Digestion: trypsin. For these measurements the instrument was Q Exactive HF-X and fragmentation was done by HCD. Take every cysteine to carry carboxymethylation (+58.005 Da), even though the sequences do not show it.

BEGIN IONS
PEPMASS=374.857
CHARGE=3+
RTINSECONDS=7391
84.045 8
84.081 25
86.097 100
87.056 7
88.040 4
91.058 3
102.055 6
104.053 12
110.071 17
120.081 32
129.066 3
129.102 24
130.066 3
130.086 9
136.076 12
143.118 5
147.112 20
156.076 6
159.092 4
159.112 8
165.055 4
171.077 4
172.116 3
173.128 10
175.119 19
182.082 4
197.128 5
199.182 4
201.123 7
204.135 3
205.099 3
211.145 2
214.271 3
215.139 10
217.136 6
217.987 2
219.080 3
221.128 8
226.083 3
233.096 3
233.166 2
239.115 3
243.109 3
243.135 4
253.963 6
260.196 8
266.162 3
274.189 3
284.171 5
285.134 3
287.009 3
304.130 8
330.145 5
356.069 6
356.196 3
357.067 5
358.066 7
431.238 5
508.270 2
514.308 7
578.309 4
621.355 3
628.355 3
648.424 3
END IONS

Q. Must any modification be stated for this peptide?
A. No, nothing to report.

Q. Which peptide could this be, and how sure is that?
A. LENSTFFHK - 0.99

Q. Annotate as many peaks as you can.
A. Imm-L/I 86.097 | Imm-F 120.081 | Imm-K-NH3 84.081 | y1-H2O 129.102 | y1 147.112 | Imm-H 110.071 | a2 215.139 | y1-NH3 130.086 | Imm-E-H2O 84.045 | Imm-N 87.056 | Imm-E 102.055 | y2 284.171 | y3 431.238 | y4 578.309 | b2 243.135 | y2-H2O 266.162

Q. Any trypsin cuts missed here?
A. No, none.